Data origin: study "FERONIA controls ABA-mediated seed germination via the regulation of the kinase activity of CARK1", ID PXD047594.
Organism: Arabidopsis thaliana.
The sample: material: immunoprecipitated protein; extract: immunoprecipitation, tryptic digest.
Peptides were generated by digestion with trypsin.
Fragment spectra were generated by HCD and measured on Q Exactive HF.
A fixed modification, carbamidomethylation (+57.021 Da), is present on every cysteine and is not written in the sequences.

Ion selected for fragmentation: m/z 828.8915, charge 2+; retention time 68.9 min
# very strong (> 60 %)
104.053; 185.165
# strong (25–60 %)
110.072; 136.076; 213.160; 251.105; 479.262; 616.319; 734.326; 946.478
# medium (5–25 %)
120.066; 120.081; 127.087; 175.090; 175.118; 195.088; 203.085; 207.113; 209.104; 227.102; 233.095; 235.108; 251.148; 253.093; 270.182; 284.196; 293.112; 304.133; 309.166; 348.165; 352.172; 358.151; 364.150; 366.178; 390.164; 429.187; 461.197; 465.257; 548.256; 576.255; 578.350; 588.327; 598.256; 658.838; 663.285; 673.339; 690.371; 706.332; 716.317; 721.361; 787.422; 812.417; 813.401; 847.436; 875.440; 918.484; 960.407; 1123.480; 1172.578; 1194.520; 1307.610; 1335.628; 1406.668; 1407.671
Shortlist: {"VLGTFGYHAPEYAMT": "99%"}
Elemental formula: C77H109N17O22S | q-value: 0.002 | Specificity: one end was not made by the enzyme | Order taken from the database: V1-L2, T4-H8, P10-E11
Fragment annotation: 104.05 (immonium M), 110.07 (immonium H), 120.07 (y1), 120.08 (immonium F), 136.08 (immonium Y), 175.09 (internal AM-CO), 185.17 (a2), 203.09 (internal AM), 207.11 (internal YA-CO), 209.10 (internal HA), 213.16 (b2), 227.10 (internal PE), 233.10 (y2-H2O), 235.11 (internal YA), 251.11 (y2), 270.18 (b3), 293.11 (internal EY), 304.13 (y3-H2O), 358.15 (internal GYH), 364.15 (internal EYA), 390.16 (internal PEY), 429.19 (internal GYHA), 875.44 (b8), 918.48 (a9), 946.48 (b9), 1172.58 (b11), 1335.63 (b12), 1406.67 (b13), 1407.67 (b13 isotope)